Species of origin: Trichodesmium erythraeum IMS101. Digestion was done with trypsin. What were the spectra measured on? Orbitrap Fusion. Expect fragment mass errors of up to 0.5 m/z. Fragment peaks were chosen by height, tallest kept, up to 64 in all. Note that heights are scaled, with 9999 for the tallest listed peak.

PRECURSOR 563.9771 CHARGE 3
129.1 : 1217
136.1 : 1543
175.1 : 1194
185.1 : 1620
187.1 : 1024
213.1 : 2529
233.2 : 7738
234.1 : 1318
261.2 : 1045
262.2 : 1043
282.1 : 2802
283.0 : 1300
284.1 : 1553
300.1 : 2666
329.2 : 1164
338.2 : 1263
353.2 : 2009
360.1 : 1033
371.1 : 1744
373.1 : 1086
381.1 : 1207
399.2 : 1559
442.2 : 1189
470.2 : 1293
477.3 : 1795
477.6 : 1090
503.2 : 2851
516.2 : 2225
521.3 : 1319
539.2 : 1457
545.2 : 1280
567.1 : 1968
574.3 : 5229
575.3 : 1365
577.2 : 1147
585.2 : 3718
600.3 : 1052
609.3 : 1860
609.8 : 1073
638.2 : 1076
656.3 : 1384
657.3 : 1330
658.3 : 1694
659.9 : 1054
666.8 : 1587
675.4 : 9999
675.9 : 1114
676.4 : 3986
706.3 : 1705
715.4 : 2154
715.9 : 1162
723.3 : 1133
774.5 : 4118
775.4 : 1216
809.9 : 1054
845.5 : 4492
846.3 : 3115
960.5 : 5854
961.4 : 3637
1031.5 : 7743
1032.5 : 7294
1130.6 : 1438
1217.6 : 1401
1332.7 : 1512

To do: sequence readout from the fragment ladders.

Given a precursor m/z of 563.9771 and a charge of 3+, the neutral mass equals 1688.909 Da.

y fragments, read from the C-terminus, starting with one water and one proton (19.018):
y1 175.1: +156.1 = R
y? 503.2: +328.1 = a gap, left open
y? 574.3: +71.1 = A
y? 675.4: +101.1 = T
y? 774.5: +99.1 = V
y? 845.5: +71.0 = A
y? 960.5: +115.0 = D
y? 1031.5: +71.0 = A
y? 1130.6: +99.1 = V
y? 1217.6: +87.0 = S
y? 1332.7: +115.1 = D
Subtract the last y ion from the whole peptide (MH+): 357.2 = a gap, left open

What the steps support is (357.2 Da)DSVADAVTA(328.1 Da)R; they leave the rest open.

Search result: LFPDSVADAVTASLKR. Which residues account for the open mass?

The gap of 357.2 is LFP, calculated 357.205.
The gap of 328.1 is SLK, calculated 328.211.
Total: 1688.910 Da calculated, 1688.909 Da from the precursor.

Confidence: firm
Peaks accounted for: 175.1 y1, 233.2 a2, 261.2 b2, 338.2 y6^2, 399.2 y3-17, 477.3 y14^3, 503.2 y4, 516.2 y10^2, 574.3 y5, 575.3 y5 iso1, 585.2 b12-18^2, 600.3 y12-18^2, 609.3 y12^2, 666.8 y13^2, 675.4 y6, 715.4 y14^2, 774.5 y7, 775.4 y7 iso1, 845.5 y8, 846.3 y8 iso1, 960.5 y9, 961.4 y9 iso1, 1031.5 y10, 1130.6 y11, 1217.6 y12, 1332.7 y13